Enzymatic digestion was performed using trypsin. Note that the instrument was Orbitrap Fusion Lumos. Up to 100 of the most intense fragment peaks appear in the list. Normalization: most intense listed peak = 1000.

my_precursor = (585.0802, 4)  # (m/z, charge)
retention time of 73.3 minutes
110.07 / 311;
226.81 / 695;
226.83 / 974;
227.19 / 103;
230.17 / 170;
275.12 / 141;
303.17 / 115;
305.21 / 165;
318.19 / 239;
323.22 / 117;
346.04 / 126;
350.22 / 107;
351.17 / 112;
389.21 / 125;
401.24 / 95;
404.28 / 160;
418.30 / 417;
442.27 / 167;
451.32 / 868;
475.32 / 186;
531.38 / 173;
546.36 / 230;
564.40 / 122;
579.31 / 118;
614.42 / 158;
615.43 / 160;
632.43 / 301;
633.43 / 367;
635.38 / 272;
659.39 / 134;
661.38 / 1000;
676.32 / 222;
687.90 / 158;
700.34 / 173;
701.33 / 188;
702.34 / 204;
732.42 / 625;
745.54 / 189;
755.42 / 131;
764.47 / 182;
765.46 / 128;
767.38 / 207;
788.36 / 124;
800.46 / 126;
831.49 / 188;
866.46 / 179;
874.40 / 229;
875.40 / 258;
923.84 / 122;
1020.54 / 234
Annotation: 451.32: y(1) +K(+304.21) | 800.46: y(3) +FW(+15.99) | 1020.54: y(5) +GY | 579.31: y(6) 2+ +H | 418.30: b(1) +(+304.21)-L | 475.32: b(2) +G | 546.36: b(3) +A | 661.38: b(4) +D | 732.42: b(5) +A | 831.49: b(6) +V | 659.39: b(10) 2+ | 687.90: b(11) 2+ +G | 635.38: y(2)-H2O | 350.22: internal-IVH | 110.07: imm. H | 305.21: cleaved tag
Best hit: (+304.21)-LGADAVIVHHGYFW(+15.99)K(+304.21) (0.75)
Observed mass: 2336.292 Da